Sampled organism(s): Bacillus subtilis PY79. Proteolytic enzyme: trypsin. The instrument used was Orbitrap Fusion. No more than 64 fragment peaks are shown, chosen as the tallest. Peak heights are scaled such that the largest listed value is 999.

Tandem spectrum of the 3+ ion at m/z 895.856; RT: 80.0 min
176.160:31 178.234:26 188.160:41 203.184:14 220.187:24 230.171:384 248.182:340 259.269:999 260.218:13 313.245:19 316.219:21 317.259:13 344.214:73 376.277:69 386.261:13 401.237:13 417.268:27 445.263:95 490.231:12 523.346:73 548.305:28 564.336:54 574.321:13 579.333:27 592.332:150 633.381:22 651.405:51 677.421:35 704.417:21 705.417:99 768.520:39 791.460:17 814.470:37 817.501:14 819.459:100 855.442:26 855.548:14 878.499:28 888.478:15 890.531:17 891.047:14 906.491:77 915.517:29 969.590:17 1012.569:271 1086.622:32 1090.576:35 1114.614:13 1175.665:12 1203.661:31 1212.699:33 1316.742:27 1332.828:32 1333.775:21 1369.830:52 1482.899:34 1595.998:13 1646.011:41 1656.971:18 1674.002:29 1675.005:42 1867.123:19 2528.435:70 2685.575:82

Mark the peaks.
376.277 (y1 +K(+229.16)) | 523.346 (y2 +F) | 651.405 (y3 +Q) | 814.470 (y4 +Y) | 915.517 (y5 +T) | 1012.569 (y6 +P) | 1369.830 (y7 +K(+229.16)) | 1595.998 (y9 +LL) | 1867.123 (y12 +SPS) | 344.214 (b1 +(+229.16)-N) | 445.263 (b2 +T) | 592.332 (b3 +F) | 705.417 (b4 +I) | 819.459 (b5 +N) | 906.491 (b6 +S) | 1090.576 (b8 +PS) | 1203.661 (b9 +L) | 1316.742 (b10 +L) | 1674.002 (b11 +K(+229.16)) | 574.321 (b3-H2O) | 888.478 (b6-H2O) | 1656.971 (b11-NH3) | 316.219 (a1) | 417.268 (a2) | 564.336 (a3) | 677.421 (a4) | 791.460 (a5) | 878.499 (a6) | 1175.665 (a9) | 1646.011 (a11) | 2685.575 (precursor) | 490.231 (internal-PTYQ) | 768.520 (internal-PSLLK(+229.16)) | 230.171 (tag ion) | 1675.005 (b11 isotope)

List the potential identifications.
(+229.16)-NTFINSPSLLK(+229.16)PTYQFK(+229.16) (confidence 0.99)

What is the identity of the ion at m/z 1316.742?
mz=1316.742; ion=b10; description=the first 10 residues (NTFINSPSLL), charge 1+